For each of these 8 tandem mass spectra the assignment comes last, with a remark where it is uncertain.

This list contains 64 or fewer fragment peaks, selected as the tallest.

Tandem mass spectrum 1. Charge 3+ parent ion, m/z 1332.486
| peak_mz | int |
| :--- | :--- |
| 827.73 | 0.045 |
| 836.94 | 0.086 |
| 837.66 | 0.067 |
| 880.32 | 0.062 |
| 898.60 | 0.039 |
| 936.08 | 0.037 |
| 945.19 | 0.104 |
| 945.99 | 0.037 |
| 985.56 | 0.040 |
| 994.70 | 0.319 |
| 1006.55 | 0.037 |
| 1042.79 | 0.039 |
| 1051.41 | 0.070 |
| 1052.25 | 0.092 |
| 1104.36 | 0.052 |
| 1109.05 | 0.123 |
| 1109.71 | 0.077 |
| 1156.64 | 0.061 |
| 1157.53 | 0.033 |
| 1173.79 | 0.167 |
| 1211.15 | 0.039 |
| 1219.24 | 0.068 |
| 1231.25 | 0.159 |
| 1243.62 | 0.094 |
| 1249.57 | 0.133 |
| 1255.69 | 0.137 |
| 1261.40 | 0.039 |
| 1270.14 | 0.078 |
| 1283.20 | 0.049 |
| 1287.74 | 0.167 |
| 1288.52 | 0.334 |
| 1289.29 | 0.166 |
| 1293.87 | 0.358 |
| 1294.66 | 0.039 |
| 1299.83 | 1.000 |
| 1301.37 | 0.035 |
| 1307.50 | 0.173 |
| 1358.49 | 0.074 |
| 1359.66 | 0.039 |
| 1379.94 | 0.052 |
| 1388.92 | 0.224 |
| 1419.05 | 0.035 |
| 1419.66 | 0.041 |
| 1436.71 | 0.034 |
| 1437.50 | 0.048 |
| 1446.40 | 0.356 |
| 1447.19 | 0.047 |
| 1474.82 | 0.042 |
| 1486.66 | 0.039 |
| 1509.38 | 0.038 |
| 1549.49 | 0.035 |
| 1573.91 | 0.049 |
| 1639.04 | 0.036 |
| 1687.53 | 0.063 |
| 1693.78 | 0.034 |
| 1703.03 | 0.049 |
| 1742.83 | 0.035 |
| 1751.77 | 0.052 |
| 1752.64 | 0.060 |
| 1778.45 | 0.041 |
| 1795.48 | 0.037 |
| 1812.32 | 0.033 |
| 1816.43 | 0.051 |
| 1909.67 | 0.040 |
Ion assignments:
1104.36  y9
1219.24  y10 +D
1778.45  y15
1812.32  y32 2+
1243.62  b11
1358.49  b12 +D
1486.66  b13 +K
836.94  b15 2+ +SV
945.19  b17 2+ +SE
994.70  b18 2+ +V
1051.41  b19 2+ +N
1109.05  b20 2+ +D
1173.79  b21 2+ +E
1231.25  b22 2+ +D
1288.52  b23 2+ +D
1388.92  b25 2+ +AE
1446.40  b26 2+ +D
1474.82  b27 2+ +G
1751.77  b31 2+
1249.57  b33 3+ +ED
1795.48  y16-H3PO4
1909.67  y17-H3PO4
1270.14  y23-H3PO4 2+
1509.38  b28-H3PO4 2+
1299.83  prec-H3PO4 3+
1359.66  b12 isotope
Sequences that fit:
- LEEGPKEDEESDKSVSEVNDEDDAEDGS(+79.97)EEEEDDD selected as M+1, 0.90
- LEEGPKEDEESDKSVSEVN(+0.98)DEDDAEDGS(+79.97)EEEEDDD, 0.05
Deamidation and a 13C precursor both add about 1 Da.
Molecular formula: C152H229N38O86P
Share of listed intensity explained: 60%

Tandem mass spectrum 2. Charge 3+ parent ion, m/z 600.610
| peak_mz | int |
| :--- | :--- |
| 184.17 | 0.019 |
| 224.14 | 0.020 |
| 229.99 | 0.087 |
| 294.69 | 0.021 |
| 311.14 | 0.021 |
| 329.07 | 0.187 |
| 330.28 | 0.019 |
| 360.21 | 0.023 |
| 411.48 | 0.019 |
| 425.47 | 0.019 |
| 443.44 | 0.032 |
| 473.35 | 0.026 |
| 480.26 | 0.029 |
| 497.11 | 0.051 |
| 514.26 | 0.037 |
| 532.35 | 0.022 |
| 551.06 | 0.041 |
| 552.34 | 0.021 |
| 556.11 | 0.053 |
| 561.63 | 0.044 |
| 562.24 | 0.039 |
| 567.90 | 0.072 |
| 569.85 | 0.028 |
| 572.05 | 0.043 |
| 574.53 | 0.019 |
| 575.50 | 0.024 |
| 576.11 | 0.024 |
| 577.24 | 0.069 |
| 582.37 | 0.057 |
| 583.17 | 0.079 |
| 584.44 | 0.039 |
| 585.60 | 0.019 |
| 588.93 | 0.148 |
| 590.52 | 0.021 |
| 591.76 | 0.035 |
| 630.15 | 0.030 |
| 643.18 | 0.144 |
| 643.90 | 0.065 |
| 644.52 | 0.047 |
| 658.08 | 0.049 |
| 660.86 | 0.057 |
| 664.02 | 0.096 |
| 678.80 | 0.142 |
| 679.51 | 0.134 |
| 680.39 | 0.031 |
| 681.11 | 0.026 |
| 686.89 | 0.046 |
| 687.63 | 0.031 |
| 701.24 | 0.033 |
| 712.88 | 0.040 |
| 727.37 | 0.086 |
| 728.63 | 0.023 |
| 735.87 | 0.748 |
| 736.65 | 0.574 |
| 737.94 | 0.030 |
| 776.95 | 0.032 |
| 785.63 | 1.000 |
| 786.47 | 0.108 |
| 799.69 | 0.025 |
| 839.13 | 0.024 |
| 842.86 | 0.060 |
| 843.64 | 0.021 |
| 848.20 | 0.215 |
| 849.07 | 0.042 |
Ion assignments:
678.80  y12 2+
735.87  y13 2+ +N
785.63  y14 2+ +V
842.86  y15 2+ +D
229.99  b2 +ND
329.07  b3 +V
514.26  b5 +NA
562.24  y5-H3PO4
686.89  y13-H3PO4 2+
311.14  b3-H2O
643.18  y11 2+ or y5-NH3
Sequences that fit:
- NDVNAATNILLEAHS(+79.97)H selected as M+1, 0.80
- NDVNAAT(+79.97)NILLEAHSH selected as M+1, 0.10
The fragments leave the site open.

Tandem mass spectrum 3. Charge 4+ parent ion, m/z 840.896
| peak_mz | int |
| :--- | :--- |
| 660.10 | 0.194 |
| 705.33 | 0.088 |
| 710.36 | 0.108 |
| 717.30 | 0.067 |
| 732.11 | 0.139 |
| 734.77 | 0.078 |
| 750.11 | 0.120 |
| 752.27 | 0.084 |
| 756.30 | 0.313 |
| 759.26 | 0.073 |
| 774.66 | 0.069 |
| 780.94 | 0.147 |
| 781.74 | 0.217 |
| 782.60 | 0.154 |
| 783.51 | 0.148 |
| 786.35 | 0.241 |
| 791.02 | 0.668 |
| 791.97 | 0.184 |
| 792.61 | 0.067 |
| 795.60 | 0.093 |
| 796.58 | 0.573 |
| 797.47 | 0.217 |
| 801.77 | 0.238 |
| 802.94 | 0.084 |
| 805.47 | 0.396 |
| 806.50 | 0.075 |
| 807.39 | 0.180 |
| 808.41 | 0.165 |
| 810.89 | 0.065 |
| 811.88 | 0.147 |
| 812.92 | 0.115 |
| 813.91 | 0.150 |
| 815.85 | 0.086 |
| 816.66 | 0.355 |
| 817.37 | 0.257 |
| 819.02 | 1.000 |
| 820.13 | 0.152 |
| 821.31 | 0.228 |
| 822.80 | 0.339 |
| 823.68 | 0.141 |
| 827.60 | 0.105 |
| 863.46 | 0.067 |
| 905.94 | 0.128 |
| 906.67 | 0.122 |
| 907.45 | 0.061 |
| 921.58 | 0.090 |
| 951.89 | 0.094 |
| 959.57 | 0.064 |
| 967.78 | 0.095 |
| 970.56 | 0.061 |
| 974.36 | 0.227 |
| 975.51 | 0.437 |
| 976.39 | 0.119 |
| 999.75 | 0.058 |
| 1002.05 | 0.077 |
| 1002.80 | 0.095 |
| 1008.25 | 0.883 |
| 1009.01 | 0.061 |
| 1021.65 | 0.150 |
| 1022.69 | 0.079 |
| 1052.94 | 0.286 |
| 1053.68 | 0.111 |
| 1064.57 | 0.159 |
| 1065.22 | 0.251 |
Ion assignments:
796.58  y7
756.30  y14 2+
797.47  y7 isotope
Sequences that fit:
- NS(+79.97)HPPEEDLRYETTVSADGRQTPSVQIPR selected as M+1, 0.25
- NSHPPEEDLRYETTVSADGRQT(+79.97)PSVQIPR selected as M+1, 0.05
The fragments leave the site open.

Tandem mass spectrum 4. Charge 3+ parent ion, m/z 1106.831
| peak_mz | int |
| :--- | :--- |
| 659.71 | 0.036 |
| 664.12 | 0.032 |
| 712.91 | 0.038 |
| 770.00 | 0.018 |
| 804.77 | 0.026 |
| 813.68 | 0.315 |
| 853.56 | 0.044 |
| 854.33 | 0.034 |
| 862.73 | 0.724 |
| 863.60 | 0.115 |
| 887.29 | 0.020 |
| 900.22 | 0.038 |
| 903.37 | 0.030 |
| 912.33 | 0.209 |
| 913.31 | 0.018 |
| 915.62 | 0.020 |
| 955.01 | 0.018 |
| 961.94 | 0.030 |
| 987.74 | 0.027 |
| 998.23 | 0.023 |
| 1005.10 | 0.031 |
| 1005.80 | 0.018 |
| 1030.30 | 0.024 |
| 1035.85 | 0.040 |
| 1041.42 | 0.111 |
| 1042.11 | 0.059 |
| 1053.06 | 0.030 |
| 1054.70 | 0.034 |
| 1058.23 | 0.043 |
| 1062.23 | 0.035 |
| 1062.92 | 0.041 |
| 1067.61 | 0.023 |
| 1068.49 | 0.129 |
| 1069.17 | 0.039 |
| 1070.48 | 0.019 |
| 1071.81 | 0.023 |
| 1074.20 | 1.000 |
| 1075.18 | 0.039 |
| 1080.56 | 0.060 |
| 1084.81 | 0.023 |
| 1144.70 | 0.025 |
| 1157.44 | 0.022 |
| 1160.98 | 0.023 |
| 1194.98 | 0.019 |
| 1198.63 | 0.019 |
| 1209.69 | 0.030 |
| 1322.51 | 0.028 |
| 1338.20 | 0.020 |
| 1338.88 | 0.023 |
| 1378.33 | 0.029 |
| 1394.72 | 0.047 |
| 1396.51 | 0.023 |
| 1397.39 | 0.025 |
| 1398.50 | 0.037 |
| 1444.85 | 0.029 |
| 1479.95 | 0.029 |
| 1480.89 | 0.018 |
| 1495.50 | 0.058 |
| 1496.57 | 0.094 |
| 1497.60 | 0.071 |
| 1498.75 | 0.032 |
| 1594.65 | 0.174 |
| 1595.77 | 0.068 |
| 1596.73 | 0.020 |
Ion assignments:
1144.70  y10
862.73  y15 2+
1322.51  y23 2+
1444.85  y25 2+ +DE
1068.49  y28 3+ +NEA
1396.51  b12
1495.50  b13 +V
1594.65  b14 +V
1005.10  y19-H3PO4 2+
1496.57  b14-H3PO4
1394.72  b25-H3PO4 2+
813.68  y14 2+ or y15-H3PO4 2+
912.33  y16 2+ or y17-H3PO4 2+
1074.20  prec-H3PO4 3+
1497.60  b14-H3PO4 isotope
1595.77  b14 isotope
Sequences that fit:
- DNEADEKIS(+79.97)EGQVVPSDS(+79.97)LEDKLNLGLSR selected as M+1, 0.65
- DNEADEKIS(+79.97)EGQVVPSDSLEDKLNLGLS(+79.97)R selected as M+1, 0.20
- DNEADEKIS(+79.97)EGQVVPS(+79.97)DSLEDKLNLGLSR selected as M+1, 0.10
The fragments leave the site open.

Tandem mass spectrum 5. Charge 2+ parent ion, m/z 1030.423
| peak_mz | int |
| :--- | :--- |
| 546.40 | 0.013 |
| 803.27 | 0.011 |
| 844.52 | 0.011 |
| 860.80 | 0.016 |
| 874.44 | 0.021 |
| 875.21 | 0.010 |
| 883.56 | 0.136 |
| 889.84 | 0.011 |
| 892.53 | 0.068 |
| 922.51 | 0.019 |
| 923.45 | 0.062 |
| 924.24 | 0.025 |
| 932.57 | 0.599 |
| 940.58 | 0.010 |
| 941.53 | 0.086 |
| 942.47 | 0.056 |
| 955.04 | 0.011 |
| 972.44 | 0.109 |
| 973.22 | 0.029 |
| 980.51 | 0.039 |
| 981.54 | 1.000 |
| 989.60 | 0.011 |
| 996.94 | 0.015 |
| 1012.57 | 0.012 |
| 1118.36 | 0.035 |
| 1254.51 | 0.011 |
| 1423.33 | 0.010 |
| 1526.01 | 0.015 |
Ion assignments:
546.40  y4
1118.36  b9
844.52  y7-H3PO4
1254.51  y10-H3PO4
981.54  prec-H3PO4 2+
Sequences that fit:
- LKDLS(+79.97)AS(+79.97)QDS(+79.97)TKEELR, 0.55
- LKDLS(+79.97)AS(+79.97)QDST(+79.97)KEELR, 0.30
The fragments leave the site open.

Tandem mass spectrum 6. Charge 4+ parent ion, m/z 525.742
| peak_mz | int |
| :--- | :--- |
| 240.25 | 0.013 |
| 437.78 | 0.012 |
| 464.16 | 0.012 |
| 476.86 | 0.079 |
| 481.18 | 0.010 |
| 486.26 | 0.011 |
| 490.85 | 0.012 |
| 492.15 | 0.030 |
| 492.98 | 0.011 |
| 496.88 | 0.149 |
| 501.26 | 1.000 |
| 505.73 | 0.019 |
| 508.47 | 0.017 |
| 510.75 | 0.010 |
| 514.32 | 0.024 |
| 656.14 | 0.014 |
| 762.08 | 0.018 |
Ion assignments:
514.32  y5
476.86  b7 2+
501.26  prec-H3PO4 4+
Sequences that fit:
- RRPS(+79.97)PDYGRRPS(+79.97)PGQGR selected as M+1, 0.35

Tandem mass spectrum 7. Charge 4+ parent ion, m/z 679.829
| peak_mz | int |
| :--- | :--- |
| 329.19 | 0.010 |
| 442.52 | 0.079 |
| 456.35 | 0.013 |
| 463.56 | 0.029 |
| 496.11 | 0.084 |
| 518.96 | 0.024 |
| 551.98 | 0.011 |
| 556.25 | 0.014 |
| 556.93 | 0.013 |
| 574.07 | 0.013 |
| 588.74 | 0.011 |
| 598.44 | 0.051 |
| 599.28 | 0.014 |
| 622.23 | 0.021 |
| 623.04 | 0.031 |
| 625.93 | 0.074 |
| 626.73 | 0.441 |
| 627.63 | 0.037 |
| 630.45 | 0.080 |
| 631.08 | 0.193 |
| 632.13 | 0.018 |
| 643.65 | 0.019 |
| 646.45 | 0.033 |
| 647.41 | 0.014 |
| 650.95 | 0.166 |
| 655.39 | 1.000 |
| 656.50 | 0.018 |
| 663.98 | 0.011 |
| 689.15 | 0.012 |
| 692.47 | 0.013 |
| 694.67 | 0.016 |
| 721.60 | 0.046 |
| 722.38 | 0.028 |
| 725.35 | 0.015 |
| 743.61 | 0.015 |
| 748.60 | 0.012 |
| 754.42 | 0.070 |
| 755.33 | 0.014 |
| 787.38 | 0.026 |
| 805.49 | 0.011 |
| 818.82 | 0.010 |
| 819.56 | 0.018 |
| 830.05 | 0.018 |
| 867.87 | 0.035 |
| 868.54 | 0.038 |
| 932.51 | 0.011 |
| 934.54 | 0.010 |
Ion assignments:
442.52  y8 2+
496.11  y13 3+
867.87  b15-H3PO4 2+
655.39  prec-H3PO4 4+
Sequences that fit:
- IDKVSFDEES(+79.97)PPKLS(+79.97)PEAKPLTK selected as M+1, 0.40

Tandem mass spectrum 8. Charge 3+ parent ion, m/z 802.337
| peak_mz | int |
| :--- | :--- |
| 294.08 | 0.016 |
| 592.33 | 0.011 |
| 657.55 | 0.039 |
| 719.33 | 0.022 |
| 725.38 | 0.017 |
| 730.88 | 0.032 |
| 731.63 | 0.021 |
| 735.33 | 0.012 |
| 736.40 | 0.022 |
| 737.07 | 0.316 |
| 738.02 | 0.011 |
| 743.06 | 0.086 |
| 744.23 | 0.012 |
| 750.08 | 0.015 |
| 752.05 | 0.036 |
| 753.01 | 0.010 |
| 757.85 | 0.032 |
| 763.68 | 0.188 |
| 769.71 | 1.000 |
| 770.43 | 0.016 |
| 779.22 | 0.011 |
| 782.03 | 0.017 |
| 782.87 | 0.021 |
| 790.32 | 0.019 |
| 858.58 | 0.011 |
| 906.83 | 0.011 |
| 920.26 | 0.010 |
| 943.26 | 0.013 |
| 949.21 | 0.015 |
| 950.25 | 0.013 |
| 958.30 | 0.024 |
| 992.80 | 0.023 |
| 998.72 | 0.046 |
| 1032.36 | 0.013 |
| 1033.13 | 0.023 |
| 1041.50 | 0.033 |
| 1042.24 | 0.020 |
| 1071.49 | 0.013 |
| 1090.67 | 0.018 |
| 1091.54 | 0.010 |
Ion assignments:
657.55  y13 2+
958.30  y18-H3PO4 2+
1041.50  y19-H3PO4 2+
743.06  b13-H3PO4 2+
782.87  b13-H2O 2+
769.71  prec-H3PO4 3+
Sequences that fit:
- SHS(+79.97)QT(+79.97)FSRPLGHSDDTSASVK selected as M+1, 0.30
- SHS(+79.97)QTFS(+79.97)RPLGHSDDTSASVK selected as M+1, 0.25
- SHS(+79.97)QTFSRPLGHS(+79.97)DDTSASVK selected as M+1, 0.10
The fragments leave the site open.

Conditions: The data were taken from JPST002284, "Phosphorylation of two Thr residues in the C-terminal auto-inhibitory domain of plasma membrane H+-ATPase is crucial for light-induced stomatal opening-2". The origin of the sample is Arabidopsis thaliana. Digestion: trypsin. MS used: LTQ Orbitrap. Low-resolution MS/MS; allow 0.5 m/z on fragment masses.